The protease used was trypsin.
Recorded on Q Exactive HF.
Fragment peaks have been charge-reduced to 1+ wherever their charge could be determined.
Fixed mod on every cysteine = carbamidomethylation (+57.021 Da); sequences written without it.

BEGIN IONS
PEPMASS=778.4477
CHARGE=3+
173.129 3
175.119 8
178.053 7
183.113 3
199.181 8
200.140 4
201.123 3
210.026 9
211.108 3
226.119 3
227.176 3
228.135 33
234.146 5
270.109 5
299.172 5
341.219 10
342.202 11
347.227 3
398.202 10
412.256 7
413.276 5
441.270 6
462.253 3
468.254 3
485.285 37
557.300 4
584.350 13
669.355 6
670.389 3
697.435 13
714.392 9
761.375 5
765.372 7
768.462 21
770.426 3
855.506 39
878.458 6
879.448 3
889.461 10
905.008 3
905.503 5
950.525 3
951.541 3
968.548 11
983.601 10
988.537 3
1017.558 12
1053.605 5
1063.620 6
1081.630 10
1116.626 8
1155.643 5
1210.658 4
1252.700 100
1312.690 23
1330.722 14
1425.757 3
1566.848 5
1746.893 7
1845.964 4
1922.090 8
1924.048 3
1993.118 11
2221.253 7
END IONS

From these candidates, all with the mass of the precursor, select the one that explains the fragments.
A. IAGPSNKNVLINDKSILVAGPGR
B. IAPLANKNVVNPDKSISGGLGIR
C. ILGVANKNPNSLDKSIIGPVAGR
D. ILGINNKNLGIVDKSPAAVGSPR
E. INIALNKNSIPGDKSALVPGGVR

The peptide is INIALNKNSIPGDKSALVPGGVR (E).

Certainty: 0.99
Annotated peaks: int(SI-CO) at 173.129, y1+ at 175.119, int(SI-H2O) at 183.113, a2+ at 200.140, int(SI) at 201.123, b2-NH3+ at 211.108, b2+ at 228.135, int(PGD) at 270.109, int(NIA) at 299.172, b3+ at 341.219, int(PGDK) at 398.202, b4+ at 412.256, b8++ at 441.270, y5-NH3+ at 468.254, y5+ at 485.285, y6+ at 584.350, y7+ at 697.435, y8+ at 768.462, y9+ at 855.506, y18++ at 905.008, y18++ 13C at 905.503, b9+ at 968.548, y10+ at 983.601, y20-NH3++ at 988.537, y21++ at 1053.605, b10-H2O+ at 1063.620, b10+ at 1081.630, y12+ at 1155.643, y13+ at 1252.700, y16+ at 1566.848, y19+ at 1922.090, y20+ at 1993.118